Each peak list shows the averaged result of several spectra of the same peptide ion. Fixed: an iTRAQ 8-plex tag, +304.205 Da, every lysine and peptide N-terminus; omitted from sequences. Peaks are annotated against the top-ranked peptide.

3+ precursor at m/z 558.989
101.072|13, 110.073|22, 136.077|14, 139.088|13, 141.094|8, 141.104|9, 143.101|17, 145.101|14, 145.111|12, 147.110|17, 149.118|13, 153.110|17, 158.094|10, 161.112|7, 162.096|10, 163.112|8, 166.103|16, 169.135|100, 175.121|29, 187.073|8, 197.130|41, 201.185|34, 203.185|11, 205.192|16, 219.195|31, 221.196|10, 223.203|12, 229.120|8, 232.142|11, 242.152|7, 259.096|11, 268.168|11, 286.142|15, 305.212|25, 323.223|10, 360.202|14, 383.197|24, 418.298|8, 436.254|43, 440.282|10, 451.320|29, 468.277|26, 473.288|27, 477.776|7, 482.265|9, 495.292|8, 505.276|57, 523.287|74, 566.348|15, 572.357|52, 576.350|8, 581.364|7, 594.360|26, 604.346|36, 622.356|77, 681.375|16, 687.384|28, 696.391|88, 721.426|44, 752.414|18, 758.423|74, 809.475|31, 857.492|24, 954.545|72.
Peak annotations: 175.121 y1, 232.142 y2, 360.202 y3, 473.288 y4, 572.357 y5, 687.384 y6, 758.423 y7, 857.492 y8, 954.545 y9, 477.776 y9²⁺, 436.254 b1, 523.287 b2, 622.356 b3, 721.426 b4, 158.094 y1-NH3, 505.276 b2-H2O, 604.346 b3-H2O, 495.292 a2, 594.360 a3, 169.135 VP-CO internal, 187.073 AD internal, 197.130 VP internal, 242.152 LQ internal, 268.168 PVA internal, 286.142 VAD internal, 383.197 PVAD internal, 482.265 PVADV internal, 101.072 Imm-Q, 305.212 cleaved tag
Match: MSVVPVADVLQGR
Est. probability: 0.99
Also possible: none found
Chemical formula: C66[13C]7H127N20[15N]O21S | Bond coverage: 12 of 12 | From protein: Asparagine--tRNA ligase (asnS, P0A8M0) | Location: 1-13 | Taxon: Escherichia coli | Order taken from the database: none

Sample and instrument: The material is from Escherichia coli. Which fragmentation method? HCD.